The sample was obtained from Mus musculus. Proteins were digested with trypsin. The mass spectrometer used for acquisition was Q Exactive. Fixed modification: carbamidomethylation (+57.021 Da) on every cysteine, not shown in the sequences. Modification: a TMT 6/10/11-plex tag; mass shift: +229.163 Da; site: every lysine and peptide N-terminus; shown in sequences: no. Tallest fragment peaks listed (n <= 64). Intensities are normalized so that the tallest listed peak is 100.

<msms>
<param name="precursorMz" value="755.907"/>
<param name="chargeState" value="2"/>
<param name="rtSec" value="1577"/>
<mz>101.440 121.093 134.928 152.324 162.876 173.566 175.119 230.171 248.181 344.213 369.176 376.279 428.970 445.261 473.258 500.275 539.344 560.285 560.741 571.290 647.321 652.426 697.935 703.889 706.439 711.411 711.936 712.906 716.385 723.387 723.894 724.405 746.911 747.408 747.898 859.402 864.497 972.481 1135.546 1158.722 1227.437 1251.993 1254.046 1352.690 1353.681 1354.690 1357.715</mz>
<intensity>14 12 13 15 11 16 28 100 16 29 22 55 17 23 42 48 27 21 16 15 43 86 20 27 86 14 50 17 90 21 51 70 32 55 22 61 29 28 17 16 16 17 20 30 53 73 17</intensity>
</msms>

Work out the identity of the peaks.
230.17 = cleaved tag; 344.21 = b1; 376.28 = y1; 445.26 = a2; 473.26 = b2; 539.34 = y2; 560.29 = b3; 647.32 = b4; 652.43 = y3; 746.91 = prec-H2O++; 747.41 = prec-NH3++; 859.40 = b6; 864.50 = y5; 972.48 = b7; 1135.55 = b8

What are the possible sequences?
NESSPDLYK (very high, 99%)

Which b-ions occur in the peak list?
b1, b2, b3, b4, b6, b7 and b8.

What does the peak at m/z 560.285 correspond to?
m/z 560.285, ion b3, the first 3 residues (NES), charge 1+.

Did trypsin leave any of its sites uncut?
Missed cleavages: none.

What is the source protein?
Ubiquitin carboxyl-terminal hydrolase 11 (Usp11, Q99K46), residues 822 to 830.